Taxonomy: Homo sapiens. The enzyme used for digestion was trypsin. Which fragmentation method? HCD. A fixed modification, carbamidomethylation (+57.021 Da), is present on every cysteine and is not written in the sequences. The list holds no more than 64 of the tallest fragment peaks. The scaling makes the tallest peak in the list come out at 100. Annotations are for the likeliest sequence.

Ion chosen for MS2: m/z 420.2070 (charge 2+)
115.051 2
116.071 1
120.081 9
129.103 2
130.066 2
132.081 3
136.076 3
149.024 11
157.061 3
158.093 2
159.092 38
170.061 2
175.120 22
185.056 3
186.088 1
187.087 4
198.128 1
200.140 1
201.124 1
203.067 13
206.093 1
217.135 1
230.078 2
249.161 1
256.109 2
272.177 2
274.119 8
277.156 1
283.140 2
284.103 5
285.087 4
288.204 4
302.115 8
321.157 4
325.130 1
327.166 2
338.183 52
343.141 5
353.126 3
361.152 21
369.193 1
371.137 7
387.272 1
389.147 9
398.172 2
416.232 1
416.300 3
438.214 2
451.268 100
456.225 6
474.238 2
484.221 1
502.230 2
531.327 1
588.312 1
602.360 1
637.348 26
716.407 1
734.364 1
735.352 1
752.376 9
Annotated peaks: 175.12: y(1)+ +R | 338.18: y(2)+ +Y | 451.27: y(3)+ +I | 637.35: y(4)+ +W | 752.38: y(5)+ +N[Deamidated] | 203.07: b(2)+ +SN[Deamidated] | 389.15: b(3)+ +W | 502.23: b(4)+ +I | 158.09: y(1)-NH3+ | 321.16: y(2)-NH3+ | 735.35: y(5)-NH3+ | 185.06: b(2)-H2O+ | 371.14: b(3)-H2O+ | 484.22: b(4)-H2O+ | 361.15: a(3)+ | 474.24: a(4)+ | 249.16: int(IY-CO) | 274.12: int(N[Deamidated]W-CO) | 277.16: int(IY) | 302.12: int(N[Deamidated]W) | 136.08: immonium Y | 159.09: immonium W
Best candidate: SN[Deamidated]WIYR
Confidence: 99%
Molecular formula: C39H54N10O11
Mass error: +2.5 ppm
Matched intensity: 77%
Bonds covered: 5 of 5
Protein match: Ephrin type-A receptor 1 (EPHA1, P21709)
Residues the ladder does not order: none